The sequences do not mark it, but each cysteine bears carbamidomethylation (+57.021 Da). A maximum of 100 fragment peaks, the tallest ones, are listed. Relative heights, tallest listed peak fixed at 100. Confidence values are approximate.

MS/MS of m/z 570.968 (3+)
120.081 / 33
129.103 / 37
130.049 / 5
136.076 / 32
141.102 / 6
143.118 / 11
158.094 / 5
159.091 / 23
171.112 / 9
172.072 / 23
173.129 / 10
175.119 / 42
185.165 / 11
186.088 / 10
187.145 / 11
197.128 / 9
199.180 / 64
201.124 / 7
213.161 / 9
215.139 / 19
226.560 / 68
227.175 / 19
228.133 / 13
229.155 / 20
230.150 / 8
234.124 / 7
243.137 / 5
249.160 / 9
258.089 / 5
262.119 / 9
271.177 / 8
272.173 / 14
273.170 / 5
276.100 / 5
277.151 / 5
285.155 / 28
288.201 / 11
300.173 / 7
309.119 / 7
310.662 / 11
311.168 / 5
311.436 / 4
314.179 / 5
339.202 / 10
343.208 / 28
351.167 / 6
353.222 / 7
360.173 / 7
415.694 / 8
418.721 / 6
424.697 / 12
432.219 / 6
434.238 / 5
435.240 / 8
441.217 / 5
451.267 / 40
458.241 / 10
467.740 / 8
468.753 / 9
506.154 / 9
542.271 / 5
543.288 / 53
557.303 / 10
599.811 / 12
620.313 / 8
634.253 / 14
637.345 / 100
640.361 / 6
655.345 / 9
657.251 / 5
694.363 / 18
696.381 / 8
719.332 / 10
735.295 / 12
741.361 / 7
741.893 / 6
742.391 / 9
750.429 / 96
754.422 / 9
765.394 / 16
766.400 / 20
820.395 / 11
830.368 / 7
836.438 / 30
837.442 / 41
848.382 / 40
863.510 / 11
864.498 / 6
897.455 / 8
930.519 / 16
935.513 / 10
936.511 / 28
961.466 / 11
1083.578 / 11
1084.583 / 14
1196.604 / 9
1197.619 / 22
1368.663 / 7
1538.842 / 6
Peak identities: 175.119 -> y1, 288.201 -> y2, 451.267 -> y3, 637.345 -> y4, 750.429 -> y5, 863.510 -> y6, 1196.604 -> y9, 1368.663 -> y11, 215.139 -> b2, 719.332 -> b7, 360.173 -> b7²⁺, 848.382 -> b8, 424.697 -> b8²⁺, 961.466 -> b9, 158.094 -> y1-NH3, 271.177 -> y2-NH3, 434.238 -> y3-NH3, 620.313 -> y4-NH3, 310.662 -> y4-NH3²⁺, 197.128 -> b2-H2O, 655.345 -> b7-CH4SO, 351.167 -> b7-H2O²⁺, 830.368 -> b8-H2O, 187.145 -> a2, 136.076 -> Y immonium, 159.091 -> W immonium
Rank 1: LTKDGGM[Oxidation]EIIWYLR
Certainty: uncertain
Other contenders: LTKDGGM[Oxidation]EIIWYIR (uncertain)
Leucine and isoleucine cannot be told apart here.
Neutral mass: 1709.882 Da
Probable second peptide in the scan: ILNGINFVAAHVDAPR/3 at m/z 569.65, with 227.175 -> b2, 272.173 -> y2, 343.208 -> y3, 557.303 -> y5, 694.363 -> y6, 765.394 -> y7, 836.438 -> y8

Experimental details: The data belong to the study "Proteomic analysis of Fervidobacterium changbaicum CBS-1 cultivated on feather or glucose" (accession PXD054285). The sample under study is from Fervidobacterium changbaicum. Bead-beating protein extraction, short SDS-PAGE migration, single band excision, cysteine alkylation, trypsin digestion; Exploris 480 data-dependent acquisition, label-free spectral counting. Conditions of this sample: strain: CBS-1; genome: CP026721. Protein digestion was performed with trypsin. The data come from Orbitrap Exploris 480.